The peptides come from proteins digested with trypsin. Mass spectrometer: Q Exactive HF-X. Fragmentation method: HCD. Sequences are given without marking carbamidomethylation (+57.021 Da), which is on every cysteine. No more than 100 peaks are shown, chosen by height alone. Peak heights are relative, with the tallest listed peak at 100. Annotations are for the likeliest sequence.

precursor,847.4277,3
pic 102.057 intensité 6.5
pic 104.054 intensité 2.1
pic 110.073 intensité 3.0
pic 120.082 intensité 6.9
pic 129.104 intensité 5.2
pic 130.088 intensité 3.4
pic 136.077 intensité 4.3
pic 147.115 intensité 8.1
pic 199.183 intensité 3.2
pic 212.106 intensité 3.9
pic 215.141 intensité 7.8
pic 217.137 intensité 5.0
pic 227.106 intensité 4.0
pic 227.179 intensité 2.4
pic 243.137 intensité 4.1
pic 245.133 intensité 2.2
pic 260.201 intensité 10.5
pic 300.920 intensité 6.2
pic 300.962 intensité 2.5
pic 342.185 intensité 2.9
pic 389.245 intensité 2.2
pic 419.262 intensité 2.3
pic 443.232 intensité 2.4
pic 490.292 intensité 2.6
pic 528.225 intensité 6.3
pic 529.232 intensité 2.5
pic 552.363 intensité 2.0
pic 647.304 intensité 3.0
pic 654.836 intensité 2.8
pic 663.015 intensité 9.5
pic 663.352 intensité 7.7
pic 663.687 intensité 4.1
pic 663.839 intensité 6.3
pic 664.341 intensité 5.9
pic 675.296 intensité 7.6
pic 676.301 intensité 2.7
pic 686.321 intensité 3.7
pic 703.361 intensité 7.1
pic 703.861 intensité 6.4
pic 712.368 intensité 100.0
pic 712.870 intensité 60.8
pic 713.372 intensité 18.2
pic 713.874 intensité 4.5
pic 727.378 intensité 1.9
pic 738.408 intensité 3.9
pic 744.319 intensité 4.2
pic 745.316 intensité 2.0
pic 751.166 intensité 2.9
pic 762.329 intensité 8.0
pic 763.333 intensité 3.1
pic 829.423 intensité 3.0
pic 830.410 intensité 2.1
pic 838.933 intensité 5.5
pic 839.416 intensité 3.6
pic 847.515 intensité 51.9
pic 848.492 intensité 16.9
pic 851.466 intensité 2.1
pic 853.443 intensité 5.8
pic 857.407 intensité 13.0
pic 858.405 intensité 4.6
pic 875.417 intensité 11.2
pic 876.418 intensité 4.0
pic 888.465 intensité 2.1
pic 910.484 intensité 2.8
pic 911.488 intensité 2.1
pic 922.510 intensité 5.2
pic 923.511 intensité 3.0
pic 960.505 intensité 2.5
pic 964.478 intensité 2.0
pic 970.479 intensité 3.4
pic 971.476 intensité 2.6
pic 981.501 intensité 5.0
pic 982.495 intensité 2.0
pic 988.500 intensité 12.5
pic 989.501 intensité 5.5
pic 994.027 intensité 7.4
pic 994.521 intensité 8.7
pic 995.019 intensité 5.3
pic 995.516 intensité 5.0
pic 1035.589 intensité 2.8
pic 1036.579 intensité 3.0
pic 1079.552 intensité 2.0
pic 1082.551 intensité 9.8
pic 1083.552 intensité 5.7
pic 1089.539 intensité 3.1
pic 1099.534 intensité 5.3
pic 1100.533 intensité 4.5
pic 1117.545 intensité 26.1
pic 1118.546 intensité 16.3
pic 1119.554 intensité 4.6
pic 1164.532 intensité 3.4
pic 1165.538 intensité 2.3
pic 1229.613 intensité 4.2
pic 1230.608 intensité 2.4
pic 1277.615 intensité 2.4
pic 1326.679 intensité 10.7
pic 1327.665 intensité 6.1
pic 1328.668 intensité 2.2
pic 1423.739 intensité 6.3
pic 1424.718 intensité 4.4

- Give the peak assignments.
  y1 +K 147.115; y2 +L 260.201; y3 +E 389.245; y4 +T 490.292; y6 +TF 738.408; y7 +D 853.443; y8 +Q 981.501; y9 +T 1082.551; y10 +F 1229.613; y11 +P 1326.679; y11++ 663.839; y12 +P 1423.739; y12++ 712.368; b4 528.225; b5 +F 675.296; b6 +S 762.329; b7 +I 875.417; b8 +L 988.500; b9 +E 1117.545; y1-H2O 129.104; y1-NH3 130.088; y8-NH3 964.478; y11-H2O++ 654.836; y12-H2O++ 703.361; b6-H2O 744.319; b7-H2O 857.407; b8-H2O 970.479; b9-H2O 1099.534; a1 102.057; a5 647.304; a8 960.505; internal IL-CO 199.183; internal LE-CO 215.141; internal PF-CO 217.137; internal EP 227.106; internal IL 227.179; internal LE 243.137; internal PF 245.133; internal PPF 342.185; internal PPFT 443.232; internal PPFTQD 686.321; H immonium 110.073; F immonium 120.082; b4 iso1 529.232; y11++ iso1 664.341; b5 iso1 676.301; y12-H2O++ iso1 703.861; y12++ iso1 712.870; y12++ iso2 713.372; y12++ iso3 713.874; b6-H2O iso1 745.316; b6 iso1 763.333; b7-H2O iso1 858.405; b7 iso1 876.418; b8-H2O iso1 971.476; b8 iso1 989.501; y9 iso1 1083.552; b9-H2O iso1 1100.533; b9 iso1 1118.546; b9 iso2 1119.554; y10 iso1 1230.608

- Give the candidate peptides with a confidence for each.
  ENFHFSILEPPFTQDTFTELK
How sure: almost certain

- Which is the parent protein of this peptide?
  Bifunctional lysylphosphatidylglycerol flippase/synthetase MprF (mprF, A0AAW9K4I0, Carnobacterium maltaromaticum), residues 657 to 677.

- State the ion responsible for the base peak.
  At m/z 712.368 the ion is y12++, which denotes the last 12 residues (PPFTQDTFTELK), charge 2+.

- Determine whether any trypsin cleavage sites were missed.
  No.

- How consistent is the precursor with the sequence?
  Against the calculated m/z of 847.4163, the error is +13.4 ppm.